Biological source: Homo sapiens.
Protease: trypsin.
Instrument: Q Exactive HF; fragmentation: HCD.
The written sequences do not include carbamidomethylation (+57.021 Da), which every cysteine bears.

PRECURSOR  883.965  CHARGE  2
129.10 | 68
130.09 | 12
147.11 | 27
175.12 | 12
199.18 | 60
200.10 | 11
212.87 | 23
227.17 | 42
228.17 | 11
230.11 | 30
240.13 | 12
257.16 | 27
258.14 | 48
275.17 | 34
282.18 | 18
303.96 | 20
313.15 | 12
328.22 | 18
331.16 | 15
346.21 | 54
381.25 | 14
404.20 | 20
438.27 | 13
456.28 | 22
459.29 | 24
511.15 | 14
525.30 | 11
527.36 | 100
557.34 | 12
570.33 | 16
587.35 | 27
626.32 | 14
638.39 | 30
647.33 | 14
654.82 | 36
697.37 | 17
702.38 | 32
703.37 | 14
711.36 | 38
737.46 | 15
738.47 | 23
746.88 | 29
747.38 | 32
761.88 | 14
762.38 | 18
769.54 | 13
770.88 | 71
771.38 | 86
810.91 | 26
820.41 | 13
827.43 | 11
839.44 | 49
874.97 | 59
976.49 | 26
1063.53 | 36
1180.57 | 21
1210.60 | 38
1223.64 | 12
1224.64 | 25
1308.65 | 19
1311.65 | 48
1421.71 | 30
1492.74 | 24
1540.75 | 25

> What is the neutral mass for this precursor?
In daltons, 1765.915, from (m/z − 1.00728) × 2.

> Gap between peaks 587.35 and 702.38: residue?
Subtraction gives 115.03, which matches the residue mass of asparagine (N) with deamidation (115.03).

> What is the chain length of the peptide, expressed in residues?
Residue count: 15.

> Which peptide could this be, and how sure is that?
LITQTFSHHN(deam)QLAQK
Estimated confidence: confident, 99%
Runners-up: none

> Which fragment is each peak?
y1-H2O: 129.10
y1-NH3: 130.09
y1: 147.11
a2: 199.18
internal AQ: 200.10
b2: 227.17
internal TQ: 230.11
y2-H2O: 257.16
y2-NH3: 258.14
y2: 275.17
internal TQT-H2O: 313.15
b3: 328.22
internal TQT: 331.16
y3: 346.21
b4-H2O: 438.27
b4: 456.28
y4: 459.29
b5: 557.34
y5-NH3: 570.33
y5: 587.35
y11-H2O^2: 647.33
b11^2: 654.82
y6: 702.38
b12^2: 711.36
b13^2: 746.88
b13^2 iso1: 747.38
y13-H2O^2: 761.88
y13-NH3^2: 762.38
y13^2: 770.88
y13^2 iso1: 771.38
b14^2: 810.91
y14^2: 827.43
y7: 839.44
parent-H2O^2: 874.97
y8: 976.49
y9: 1063.53
b10: 1180.57
y10: 1210.60
b11: 1308.65
y11: 1311.65
b12: 1421.71
b13: 1492.74
y13: 1540.75